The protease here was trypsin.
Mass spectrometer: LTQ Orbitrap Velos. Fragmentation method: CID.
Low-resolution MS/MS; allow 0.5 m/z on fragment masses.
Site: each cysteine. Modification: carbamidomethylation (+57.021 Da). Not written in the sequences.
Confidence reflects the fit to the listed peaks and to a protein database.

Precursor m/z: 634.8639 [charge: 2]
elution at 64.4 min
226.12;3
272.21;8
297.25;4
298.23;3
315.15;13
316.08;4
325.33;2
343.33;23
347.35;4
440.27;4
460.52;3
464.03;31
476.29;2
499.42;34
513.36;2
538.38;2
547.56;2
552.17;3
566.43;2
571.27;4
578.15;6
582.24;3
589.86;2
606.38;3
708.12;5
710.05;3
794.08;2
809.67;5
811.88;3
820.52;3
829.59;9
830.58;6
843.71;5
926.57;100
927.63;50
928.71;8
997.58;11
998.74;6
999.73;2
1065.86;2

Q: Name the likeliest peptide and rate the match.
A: (+42.01)-ARATGLRSAAPR, probability 98%

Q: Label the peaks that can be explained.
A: 926.57 = b9; 927.63 = b9+i; 499.42 = b5; 464.03 = b9²⁺; 343.33 = y3; 997.58 = b10; 272.21 = y2; 998.74 = b10+i; 809.67 = y8-H2O; 325.33 = y3-H2O

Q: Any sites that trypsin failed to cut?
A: Yes; the enzyme missed 2, after R2 and R7.

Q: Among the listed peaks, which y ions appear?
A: y2 and y3.